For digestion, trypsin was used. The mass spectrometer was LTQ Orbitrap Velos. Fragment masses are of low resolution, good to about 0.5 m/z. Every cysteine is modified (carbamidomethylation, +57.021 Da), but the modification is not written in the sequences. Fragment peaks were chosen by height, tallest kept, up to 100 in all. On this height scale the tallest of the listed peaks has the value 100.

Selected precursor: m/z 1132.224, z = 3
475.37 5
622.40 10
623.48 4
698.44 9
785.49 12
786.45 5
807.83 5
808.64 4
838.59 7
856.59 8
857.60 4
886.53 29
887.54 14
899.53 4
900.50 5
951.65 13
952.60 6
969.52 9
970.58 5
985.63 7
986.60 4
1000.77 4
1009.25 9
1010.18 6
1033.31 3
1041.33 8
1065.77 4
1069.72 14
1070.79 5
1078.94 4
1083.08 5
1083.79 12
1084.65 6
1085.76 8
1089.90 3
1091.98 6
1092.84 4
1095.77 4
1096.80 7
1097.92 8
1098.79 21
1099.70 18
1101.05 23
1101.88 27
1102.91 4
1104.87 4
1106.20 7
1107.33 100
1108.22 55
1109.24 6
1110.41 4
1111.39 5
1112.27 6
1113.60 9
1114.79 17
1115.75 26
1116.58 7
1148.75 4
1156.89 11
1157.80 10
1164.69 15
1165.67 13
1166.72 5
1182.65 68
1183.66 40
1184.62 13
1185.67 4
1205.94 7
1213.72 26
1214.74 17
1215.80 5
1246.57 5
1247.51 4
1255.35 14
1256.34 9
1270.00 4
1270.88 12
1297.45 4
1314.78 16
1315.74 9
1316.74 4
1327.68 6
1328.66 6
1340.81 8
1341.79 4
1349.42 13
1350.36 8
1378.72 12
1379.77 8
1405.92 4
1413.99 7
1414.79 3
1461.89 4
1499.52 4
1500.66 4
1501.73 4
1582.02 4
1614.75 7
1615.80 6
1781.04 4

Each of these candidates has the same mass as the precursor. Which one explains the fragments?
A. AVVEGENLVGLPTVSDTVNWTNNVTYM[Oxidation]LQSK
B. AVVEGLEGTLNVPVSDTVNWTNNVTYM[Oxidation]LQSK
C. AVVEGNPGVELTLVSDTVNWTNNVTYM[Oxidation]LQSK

AVVEGLEGTLNVPVSDTVNWTNNVTYM[Oxidation]LQSK, option B. Count of matched b and y ions: 18 for A, 24 for B and 20 for C.

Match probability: 99%
What each peak is:
475.37	y4
622.40	y5
623.48	y5 iso1
698.44	b7
785.49	y6
786.45	y6 iso1
838.59	b9-H2O
856.59	b9
886.53	y7
887.54	y7 iso1
951.65	b10-H2O
952.60	b10-H2O iso1
969.52	b10
970.58	b10 iso1
985.63	y8
986.60	y8 iso1
1009.25	y17 2+
1041.33	b20 2+
1065.77	b11-H2O
1083.79	b11
1084.65	b11 iso1
1099.70	y9
1107.33	y19 2+
1156.89	y20 2+
1164.69	b12-H2O
1165.67	b12-H2O iso1
1182.65	b12
1183.66	b12 iso1
1213.72	y10
1214.74	y10 iso1
1255.35	b24 2+
1314.78	y11
1315.74	y11 iso1
1349.42	y24 2+
1413.99	y25 2+
1781.04	b18